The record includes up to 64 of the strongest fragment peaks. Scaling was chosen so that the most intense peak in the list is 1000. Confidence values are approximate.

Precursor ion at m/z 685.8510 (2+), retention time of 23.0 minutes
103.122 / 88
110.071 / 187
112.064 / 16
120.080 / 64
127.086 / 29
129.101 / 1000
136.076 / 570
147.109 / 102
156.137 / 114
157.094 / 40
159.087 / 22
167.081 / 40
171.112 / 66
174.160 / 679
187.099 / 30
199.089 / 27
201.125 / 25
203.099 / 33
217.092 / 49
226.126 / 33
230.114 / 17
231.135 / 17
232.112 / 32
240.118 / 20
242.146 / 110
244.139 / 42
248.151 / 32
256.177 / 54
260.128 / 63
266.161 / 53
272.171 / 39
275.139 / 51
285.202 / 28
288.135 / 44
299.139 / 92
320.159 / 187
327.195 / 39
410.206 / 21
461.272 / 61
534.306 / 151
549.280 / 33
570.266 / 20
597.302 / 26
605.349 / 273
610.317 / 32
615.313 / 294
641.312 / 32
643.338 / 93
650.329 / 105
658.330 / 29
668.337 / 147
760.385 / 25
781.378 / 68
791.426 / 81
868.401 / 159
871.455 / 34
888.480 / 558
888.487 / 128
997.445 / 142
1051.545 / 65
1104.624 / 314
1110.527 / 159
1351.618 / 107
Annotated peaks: 461.272 (y4) | 791.426 (y8) | 888.480 (y9) | 1051.545 (y10) | 320.159 (b3) | 997.445 (b10) | 1110.527 (b11) | 871.455 (y9-NH3) | 129.101 (a2) | 136.076 (immonium Y)
Best match: GVYYPGSSVSLNK
Chance of being right: 99%
PTMs: none
Specificity: one end was not made by the enzyme

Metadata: The digest was prepared with trypsin.